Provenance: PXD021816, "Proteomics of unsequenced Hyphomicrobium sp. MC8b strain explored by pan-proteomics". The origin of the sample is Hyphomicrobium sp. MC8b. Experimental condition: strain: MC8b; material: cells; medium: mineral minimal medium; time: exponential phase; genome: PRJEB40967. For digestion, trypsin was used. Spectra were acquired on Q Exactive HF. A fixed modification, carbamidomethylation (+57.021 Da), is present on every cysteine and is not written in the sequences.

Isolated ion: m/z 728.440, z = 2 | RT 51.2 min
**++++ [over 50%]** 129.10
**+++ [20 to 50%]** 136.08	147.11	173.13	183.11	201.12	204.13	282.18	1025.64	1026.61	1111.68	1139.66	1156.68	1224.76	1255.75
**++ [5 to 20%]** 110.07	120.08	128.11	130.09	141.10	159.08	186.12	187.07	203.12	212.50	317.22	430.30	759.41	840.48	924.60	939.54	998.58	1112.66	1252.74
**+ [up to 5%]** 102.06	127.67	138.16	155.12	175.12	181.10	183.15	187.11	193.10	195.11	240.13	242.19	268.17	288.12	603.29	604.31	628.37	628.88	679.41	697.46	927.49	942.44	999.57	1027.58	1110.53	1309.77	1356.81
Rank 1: VTVMTARPGILIGK
Posterior probability: 99%
Modified residues: none | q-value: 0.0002 | Protein match: Small ribosomal subunit protein uS3 (rpsC, A0A1I7NCT6) | Position in protein: 66-79 | Residues the ladder does not order: A6-R7, P8-I10
Peak assignments: 147.11 = y1, 204.13 = y2, 317.22 = y3, 430.30 = y4, 697.46 = y7, 924.60 = y9, 1025.64 = y10, 1156.68 = y11, 1255.75 = y12, 628.37 = y12²⁺, 1356.81 = y13, 201.12 = b2, 759.41 = b7, 1139.66 = b11, 1252.74 = b12, 1309.77 = b13, 129.10 = y1-H2O, 130.09 = y1-NH3, 186.12 = y2-H2O, 187.11 = y2-NH3, 183.11 = b2-H2O, 282.18 = b3-H2O, 173.13 = a2, 268.17 = PGI internal, 628.88 = y12²⁺ isotope